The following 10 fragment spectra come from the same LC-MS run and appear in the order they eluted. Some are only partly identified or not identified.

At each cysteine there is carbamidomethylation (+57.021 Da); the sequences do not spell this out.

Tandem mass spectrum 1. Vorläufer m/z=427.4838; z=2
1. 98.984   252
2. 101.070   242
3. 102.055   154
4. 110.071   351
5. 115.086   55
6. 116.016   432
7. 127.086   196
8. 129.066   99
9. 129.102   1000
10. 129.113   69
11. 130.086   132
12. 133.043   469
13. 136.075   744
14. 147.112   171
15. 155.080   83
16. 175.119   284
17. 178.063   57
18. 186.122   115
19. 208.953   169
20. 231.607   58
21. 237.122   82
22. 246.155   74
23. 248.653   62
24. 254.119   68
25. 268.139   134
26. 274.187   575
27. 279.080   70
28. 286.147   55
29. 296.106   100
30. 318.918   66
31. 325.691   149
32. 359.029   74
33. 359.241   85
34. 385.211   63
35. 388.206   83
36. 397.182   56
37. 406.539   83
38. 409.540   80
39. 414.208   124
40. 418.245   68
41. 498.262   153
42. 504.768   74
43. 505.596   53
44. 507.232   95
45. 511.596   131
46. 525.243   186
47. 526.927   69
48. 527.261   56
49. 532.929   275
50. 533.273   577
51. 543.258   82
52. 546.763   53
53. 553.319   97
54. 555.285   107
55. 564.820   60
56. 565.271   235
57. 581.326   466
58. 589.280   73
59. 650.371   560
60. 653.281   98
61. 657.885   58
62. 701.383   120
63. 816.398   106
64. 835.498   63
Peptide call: none found
Measured neutral mass: 852.953 Da

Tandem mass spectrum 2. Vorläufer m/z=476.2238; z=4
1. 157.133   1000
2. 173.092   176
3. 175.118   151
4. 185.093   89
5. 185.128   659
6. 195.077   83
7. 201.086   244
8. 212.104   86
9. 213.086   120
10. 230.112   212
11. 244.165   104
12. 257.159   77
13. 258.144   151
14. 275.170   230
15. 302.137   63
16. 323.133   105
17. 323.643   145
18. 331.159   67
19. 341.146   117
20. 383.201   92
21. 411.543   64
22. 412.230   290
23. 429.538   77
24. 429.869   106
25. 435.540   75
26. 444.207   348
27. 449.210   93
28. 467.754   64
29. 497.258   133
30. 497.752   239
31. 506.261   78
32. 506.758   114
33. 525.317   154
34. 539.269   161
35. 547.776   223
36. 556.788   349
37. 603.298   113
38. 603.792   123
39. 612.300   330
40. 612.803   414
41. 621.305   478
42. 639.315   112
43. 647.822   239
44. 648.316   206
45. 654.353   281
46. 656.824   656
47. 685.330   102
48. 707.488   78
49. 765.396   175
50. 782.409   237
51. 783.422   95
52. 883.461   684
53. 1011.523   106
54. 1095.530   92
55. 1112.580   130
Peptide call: not identified
Measured neutral mass: 1900.866 Da
Several fragments fit a peptide of similar m/z: LAETQTQELHQK (3+), giving b2 185.128, y2 275.170, y3 412.230, y4 525.317, y5 654.353, y7 883.461, y8 1011.523

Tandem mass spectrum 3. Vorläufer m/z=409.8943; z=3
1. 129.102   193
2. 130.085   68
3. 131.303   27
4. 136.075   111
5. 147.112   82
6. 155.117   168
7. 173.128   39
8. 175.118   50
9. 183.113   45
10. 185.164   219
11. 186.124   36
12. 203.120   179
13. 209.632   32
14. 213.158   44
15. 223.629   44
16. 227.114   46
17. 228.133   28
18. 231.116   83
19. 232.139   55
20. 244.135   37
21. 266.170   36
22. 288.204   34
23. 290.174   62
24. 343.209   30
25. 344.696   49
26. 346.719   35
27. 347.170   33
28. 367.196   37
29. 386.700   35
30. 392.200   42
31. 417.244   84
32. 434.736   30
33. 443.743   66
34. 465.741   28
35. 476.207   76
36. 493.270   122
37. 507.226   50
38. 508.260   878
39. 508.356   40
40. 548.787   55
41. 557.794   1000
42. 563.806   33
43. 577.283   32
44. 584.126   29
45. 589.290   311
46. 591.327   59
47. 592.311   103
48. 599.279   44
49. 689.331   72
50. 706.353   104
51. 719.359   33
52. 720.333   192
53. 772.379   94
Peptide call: no confident match
Measured neutral mass: 1226.661 Da

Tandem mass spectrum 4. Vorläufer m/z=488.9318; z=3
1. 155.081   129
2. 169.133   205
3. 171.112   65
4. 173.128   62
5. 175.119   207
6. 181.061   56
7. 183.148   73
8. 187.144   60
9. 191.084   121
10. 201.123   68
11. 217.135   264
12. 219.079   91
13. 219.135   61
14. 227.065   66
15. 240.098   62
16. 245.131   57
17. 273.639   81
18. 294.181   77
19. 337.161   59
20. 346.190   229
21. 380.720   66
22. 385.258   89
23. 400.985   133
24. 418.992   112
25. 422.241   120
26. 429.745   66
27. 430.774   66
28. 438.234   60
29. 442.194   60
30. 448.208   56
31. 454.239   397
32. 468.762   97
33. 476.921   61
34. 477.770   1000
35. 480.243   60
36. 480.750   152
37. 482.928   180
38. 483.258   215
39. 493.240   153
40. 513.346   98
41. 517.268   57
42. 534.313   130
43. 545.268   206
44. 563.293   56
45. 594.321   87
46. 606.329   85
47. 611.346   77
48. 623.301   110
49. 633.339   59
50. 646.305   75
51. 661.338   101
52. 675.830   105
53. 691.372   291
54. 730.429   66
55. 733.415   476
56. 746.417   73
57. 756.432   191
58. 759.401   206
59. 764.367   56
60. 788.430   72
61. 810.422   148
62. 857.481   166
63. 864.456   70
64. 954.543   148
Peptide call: no confident match
Measured neutral mass: 1463.774 Da

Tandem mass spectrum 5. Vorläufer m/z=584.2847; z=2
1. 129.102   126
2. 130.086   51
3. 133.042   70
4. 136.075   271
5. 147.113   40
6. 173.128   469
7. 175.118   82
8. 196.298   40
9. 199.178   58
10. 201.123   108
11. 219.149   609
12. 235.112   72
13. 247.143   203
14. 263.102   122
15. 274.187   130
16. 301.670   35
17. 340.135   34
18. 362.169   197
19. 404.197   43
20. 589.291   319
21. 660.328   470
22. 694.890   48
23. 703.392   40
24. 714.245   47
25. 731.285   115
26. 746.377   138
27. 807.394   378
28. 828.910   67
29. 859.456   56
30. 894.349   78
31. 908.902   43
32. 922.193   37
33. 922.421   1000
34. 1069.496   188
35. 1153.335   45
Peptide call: no reliable match
Measured neutral mass: 1166.555 Da

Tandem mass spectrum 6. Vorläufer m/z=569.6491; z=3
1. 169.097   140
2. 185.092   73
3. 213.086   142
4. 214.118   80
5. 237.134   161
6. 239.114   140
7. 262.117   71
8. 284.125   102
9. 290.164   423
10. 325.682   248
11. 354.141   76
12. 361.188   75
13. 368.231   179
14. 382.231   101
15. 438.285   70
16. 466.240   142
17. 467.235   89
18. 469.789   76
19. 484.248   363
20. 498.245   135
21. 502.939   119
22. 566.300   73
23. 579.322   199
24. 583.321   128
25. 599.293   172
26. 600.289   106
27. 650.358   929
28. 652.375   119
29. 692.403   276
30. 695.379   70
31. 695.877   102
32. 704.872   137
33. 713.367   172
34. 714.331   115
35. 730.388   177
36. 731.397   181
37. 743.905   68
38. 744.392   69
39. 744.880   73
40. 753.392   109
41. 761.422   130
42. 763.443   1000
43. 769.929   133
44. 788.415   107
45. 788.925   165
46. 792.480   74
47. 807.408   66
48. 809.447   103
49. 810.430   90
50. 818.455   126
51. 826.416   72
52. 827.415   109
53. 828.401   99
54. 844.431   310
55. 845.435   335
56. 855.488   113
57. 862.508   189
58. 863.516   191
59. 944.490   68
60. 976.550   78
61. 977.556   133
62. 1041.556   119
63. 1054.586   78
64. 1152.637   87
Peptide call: unknown
Measured neutral mass: 1705.925 Da

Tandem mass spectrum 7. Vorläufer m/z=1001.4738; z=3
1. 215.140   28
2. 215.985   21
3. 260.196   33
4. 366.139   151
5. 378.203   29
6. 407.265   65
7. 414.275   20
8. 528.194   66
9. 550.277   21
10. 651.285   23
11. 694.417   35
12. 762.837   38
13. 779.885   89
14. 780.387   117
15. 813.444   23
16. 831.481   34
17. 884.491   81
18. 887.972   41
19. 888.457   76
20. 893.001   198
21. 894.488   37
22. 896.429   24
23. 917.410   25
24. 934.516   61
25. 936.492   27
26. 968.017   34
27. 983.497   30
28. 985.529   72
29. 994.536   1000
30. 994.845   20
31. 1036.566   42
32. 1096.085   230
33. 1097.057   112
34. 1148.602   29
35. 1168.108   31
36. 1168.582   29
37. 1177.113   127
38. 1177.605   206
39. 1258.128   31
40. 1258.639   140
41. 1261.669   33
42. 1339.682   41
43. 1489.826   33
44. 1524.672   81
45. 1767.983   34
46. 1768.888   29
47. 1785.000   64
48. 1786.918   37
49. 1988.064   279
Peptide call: unknown
Measured neutral mass: 3001.400 Da

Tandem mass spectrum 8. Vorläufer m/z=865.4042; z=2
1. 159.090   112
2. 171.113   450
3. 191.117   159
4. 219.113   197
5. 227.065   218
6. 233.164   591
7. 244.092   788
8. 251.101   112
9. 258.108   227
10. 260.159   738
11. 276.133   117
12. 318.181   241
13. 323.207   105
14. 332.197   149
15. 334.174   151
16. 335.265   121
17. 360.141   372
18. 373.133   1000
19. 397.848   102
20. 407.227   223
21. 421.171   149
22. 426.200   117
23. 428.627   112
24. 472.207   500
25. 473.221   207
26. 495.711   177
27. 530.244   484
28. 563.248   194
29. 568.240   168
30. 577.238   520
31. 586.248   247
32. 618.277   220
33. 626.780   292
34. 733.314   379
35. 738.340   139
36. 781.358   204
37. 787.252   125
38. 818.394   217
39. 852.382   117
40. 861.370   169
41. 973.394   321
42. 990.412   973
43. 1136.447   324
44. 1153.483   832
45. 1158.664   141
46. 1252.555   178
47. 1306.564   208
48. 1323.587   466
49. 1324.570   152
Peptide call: no confident match
Measured neutral mass: 1728.794 Da

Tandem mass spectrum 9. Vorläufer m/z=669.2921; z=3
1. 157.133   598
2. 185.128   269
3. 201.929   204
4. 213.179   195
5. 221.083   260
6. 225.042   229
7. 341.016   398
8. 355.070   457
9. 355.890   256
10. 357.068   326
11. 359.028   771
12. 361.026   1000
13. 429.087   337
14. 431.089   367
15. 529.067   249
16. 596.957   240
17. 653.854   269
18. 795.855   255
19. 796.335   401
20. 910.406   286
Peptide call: unknown
Measured neutral mass: 2004.854 Da

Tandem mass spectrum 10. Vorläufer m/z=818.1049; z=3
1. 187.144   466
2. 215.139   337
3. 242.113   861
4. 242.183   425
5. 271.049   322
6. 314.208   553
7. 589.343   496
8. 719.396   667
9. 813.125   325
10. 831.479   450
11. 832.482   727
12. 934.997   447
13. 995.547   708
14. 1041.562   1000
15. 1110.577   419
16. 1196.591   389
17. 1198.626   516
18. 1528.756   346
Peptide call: no confident match
Measured neutral mass: 2451.293 Da

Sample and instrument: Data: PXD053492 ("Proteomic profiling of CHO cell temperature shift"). The sample derives from Cricetulus griseus. Conditions of this sample: strain: CHO-K1 (monoclonal antibody producing); material: cells; medium: SFM-II; treatment: temperature shift to 31 °C. The protease here was trypsin. The spectra come from Orbitrap Eclipse, and fragmentation was by HCD.